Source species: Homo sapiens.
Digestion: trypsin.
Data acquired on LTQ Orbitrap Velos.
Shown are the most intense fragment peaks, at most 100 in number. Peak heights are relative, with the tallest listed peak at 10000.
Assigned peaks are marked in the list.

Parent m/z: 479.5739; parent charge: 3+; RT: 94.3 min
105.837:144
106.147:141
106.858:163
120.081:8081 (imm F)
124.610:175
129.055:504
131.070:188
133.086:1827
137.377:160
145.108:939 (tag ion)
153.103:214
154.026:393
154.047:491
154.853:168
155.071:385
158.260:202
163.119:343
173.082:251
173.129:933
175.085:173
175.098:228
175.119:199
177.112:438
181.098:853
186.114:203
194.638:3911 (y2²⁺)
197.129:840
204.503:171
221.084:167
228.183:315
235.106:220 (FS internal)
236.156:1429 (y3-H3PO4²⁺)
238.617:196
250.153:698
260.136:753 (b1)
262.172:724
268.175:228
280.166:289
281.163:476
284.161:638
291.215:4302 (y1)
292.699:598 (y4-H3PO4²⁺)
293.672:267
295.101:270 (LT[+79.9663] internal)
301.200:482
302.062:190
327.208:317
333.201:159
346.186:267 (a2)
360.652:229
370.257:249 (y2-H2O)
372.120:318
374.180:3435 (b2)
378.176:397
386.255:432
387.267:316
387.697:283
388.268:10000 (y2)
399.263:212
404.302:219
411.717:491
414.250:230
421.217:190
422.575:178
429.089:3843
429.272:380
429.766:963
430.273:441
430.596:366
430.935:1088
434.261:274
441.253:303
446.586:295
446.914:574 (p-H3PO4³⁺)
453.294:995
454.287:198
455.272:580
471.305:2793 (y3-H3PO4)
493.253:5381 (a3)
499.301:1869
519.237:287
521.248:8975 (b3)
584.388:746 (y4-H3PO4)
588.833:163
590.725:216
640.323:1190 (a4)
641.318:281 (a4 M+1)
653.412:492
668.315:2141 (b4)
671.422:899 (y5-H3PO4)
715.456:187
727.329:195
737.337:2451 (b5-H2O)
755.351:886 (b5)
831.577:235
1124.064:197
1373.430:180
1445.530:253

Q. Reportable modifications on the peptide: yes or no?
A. Yes: an iTRAQ 4-plex tag on the N-terminus, phosphorylation on T7 and an iTRAQ 4-plex tag on K9.

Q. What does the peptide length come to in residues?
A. It has 9 residues.

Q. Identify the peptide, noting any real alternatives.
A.
1. [+144.1021]-DNFFSLT[+79.9663]PK[+144.1021] (0.99)

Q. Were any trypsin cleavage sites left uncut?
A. None were missed.

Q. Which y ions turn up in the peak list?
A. y1 and y2.

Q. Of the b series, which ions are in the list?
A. b1, b2, b3, b4 and b5.

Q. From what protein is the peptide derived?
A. Shugoshin 2 (SGO2, Q562F6), residues 839 to 847.